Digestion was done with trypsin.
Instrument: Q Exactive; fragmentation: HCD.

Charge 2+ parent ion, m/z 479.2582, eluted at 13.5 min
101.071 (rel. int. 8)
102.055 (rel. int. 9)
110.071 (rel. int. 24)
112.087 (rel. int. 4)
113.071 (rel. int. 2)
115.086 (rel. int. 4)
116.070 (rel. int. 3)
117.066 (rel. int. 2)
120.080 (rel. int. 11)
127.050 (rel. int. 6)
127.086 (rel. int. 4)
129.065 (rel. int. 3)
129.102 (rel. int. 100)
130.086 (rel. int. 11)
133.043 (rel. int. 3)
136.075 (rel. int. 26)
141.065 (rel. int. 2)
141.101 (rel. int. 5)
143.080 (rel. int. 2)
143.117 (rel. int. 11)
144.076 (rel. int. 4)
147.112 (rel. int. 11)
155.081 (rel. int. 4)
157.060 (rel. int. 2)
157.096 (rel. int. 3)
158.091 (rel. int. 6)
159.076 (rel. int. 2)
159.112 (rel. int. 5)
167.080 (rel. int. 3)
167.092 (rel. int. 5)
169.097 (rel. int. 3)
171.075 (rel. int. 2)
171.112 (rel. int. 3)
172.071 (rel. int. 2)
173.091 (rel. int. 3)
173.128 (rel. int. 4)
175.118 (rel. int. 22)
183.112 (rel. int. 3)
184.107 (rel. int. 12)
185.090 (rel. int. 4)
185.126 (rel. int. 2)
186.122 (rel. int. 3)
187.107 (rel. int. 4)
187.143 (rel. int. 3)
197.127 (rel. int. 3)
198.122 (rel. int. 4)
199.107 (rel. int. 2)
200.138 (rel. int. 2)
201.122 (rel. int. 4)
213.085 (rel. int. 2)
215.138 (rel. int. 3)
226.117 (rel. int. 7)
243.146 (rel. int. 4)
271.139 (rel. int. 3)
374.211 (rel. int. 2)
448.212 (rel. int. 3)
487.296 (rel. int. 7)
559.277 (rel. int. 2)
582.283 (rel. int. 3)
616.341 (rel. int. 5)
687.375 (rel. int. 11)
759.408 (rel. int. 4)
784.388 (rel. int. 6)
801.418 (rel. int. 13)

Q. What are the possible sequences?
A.
#1 [Carbamidomethyl]-VNAELQAR (fairly confident)

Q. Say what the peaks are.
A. 175.118 (y1); 374.211 (y3); 487.296 (y4); 616.341 (y5); 687.375 (y6); 801.418 (y7); 157.096 (b1); 271.139 (b2); 158.091 (y1-NH3); 784.388 (y7-NH3); 129.102 (a1); 243.146 (a2); 101.071 (immonium Q); 102.055 (immonium E); 112.087 (immonium R-NH3)

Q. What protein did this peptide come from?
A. Apoptosis-inducing factor 1, mitochondrial (AIFM1, O95831), residues 423 to 430.

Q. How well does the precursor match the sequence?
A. A theoretical m/z of 479.2592 puts the error at -2.2 ppm.

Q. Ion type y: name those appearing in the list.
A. y1, y3, y4, y5, y6 and y7.